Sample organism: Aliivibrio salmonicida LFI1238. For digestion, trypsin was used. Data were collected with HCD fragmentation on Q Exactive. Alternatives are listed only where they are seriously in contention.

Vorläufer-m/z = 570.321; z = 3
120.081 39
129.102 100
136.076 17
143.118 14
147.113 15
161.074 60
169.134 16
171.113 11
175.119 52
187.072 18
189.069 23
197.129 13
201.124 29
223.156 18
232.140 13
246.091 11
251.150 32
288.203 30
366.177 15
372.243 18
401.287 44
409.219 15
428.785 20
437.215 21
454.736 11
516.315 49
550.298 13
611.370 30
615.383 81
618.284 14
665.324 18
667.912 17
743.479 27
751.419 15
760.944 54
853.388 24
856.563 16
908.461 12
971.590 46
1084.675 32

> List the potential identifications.
GMGELHLDIKVDILR
Estimated confidence: secure, 99%

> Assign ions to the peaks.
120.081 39 ?
129.102 100 ?
136.076 17 ?
143.118 14 ?
147.113 15 ?
161.074 60 a2
169.134 16 ?
171.113 11 ?
175.119 52 y1
187.072 18 int. GE
189.069 23 b2
197.129 13 ?
201.124 29 ?
223.156 18 int. LH-28
232.140 13 ?
246.091 11 b3
251.150 32 int. LH
288.203 30 y2
366.177 15 int. HLD
372.243 18 y6^2
401.287 44 y3
409.219 15 ?
428.785 20 y7^2
437.215 21 int. GELH
454.736 11 ?
516.315 49 y4
550.298 13 ?
611.370 30 y10^2
615.383 81 y5
618.284 14 ?
665.324 18 ?
667.912 17 y11^2
743.479 27 y6
751.419 15 ?
760.944 54 y13^2
853.388 24 b8
856.563 16 y7
908.461 12 ?
971.590 46 y8
1084.675 32 y9